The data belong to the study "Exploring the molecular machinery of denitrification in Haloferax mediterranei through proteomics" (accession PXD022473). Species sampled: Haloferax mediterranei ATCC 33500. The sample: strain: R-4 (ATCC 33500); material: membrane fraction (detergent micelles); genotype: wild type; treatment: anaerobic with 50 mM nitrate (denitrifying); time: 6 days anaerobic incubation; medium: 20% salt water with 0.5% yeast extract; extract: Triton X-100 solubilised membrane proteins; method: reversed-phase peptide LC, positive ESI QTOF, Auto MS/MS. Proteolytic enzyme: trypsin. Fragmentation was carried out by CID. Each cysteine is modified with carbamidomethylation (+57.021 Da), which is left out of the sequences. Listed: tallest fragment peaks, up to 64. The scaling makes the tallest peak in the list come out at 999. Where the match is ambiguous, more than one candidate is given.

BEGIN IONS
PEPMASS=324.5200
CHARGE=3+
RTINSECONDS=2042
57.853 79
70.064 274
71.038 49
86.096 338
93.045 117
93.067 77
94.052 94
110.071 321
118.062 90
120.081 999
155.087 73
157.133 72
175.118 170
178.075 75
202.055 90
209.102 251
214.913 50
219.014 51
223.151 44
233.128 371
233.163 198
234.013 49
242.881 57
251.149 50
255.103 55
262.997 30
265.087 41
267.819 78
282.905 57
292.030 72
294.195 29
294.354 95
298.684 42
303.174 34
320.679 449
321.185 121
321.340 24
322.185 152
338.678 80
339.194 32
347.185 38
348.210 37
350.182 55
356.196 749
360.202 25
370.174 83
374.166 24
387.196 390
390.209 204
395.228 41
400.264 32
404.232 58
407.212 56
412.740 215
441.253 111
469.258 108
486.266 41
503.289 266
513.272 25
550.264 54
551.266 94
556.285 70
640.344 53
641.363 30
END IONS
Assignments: y1 +R (175.118) | y3 +GA (303.174) | y4 +S (390.209) | y5 +L (503.289) | y6 +H (640.344) | y6 2+ (320.679) | y7 2+ +A (356.196) | y8 2+ +L (412.740) | b4 (469.258) | y5-NH3 (486.266) | y8-NH3 2+ (404.232) | a2 (233.163) | int AH (209.102) | int HL (251.149) | int LAH (322.185) | L/I immonium (86.096) | H immonium (110.071) | F immonium (120.081)
Candidate: FLAHLSGAR
How sure: almost certain
Theoretical neutral mass: 970.5348 Da | Bond coverage: 7 of 8 | Residues the ladder does not order: G7-A8